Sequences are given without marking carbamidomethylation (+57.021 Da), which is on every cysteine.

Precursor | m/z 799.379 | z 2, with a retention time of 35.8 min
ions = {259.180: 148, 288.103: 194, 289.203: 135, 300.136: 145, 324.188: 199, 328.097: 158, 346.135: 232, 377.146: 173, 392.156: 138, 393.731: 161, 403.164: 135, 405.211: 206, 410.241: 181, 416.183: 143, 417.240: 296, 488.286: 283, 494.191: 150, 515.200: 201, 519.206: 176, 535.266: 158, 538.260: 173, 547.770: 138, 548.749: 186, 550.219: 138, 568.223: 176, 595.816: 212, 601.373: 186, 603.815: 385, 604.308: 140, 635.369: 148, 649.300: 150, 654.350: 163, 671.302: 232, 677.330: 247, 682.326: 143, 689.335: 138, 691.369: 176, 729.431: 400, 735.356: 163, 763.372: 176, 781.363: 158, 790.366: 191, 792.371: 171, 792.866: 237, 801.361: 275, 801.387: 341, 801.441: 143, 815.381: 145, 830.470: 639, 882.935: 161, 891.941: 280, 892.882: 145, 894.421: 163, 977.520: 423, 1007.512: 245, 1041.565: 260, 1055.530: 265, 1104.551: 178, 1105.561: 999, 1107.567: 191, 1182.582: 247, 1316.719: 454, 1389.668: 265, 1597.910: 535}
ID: EDFTGAM[+15.9949]TQLAELR (confident)
Mods: oxidation on M7 | Calculated mass: 1596.7454 Da | Explained intensity: 28% | Protein: Glycine--tRNA ligase beta subunit (glyS, A0A0H3C804) | Organism: Caulobacter vibrioides | Neutral mass: 1596.743 Da | Order taken from the database: E1-F3, E12-R14
Interpreted peaks:
392.156,b3
417.240,y3
488.286,y4
550.219,b5
601.373,y5
603.815,y11^2
729.431,y6
790.366,p-H2O^2
830.470,y7
977.520,y8
1105.561,y10

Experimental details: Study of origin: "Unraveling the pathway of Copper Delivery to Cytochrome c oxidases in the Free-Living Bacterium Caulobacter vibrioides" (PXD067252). Sampled organism(s): Caulobacter vibrioides NA1000. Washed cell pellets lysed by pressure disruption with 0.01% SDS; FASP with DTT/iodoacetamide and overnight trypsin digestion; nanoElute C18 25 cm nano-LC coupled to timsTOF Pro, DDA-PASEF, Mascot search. The sample: strain: NA1000; material: whole cells. Proteolytic enzyme: trypsin. Spectra from timsTOF Pro.